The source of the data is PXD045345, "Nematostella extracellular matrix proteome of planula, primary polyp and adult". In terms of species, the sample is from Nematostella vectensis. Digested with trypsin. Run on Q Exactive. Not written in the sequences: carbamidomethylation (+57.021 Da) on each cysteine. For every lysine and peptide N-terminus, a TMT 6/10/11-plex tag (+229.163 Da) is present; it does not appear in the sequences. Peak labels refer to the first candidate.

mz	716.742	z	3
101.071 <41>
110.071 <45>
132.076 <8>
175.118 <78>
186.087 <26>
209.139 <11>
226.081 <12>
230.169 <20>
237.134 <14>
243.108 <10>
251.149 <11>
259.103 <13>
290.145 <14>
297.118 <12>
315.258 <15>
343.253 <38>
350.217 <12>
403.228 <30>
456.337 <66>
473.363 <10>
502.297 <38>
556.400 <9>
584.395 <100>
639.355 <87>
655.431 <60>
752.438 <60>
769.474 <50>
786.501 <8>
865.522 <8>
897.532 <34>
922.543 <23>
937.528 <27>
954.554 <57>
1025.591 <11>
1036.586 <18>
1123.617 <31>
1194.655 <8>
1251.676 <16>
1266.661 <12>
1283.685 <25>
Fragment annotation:
ion	m/z
y1 +R	175.12
y2 +D	290.15
y3 +I	403.23
y4 +V	502.30
y5 +H	639.36
y6 +I	752.44
y7 +I	865.52
y8 +G	922.54
y9 +N	1036.59
y10 +S	1123.62
y11 +A	1194.66
y12 +G	1251.68
b1 +I	343.25
b2 +I	456.34
b3 +Q	584.40
b4 +A	655.43
b5 +N	769.47
b6 +Q	897.53
b7 +G	954.55
b8 +A	1025.59
b11 +SNG	1283.69
b7-NH3	937.53
b11-NH3	1266.66
a1	315.26
a3	556.40
internal-AN	186.09
internal-HV-CO	209.14
internal-HV	237.13
internal-NQ	243.11
internal-IH	251.15
internal-SNG	259.10
internal-IHV	350.22
Imm-Q	101.07
Imm-H	110.07
whole tag	230.17
First choice: IIQANQGASNGIIHVIDR
Assignment confidence: near certain
Chemical formula: C90[13C]4H159N28[15N]O28; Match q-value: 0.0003; Source protein: FAS1 domain-containing protein (NEMVEDRAFT_v1g238669, A7RJ38); Position in protein: 231-248; Stretches of unproven order: none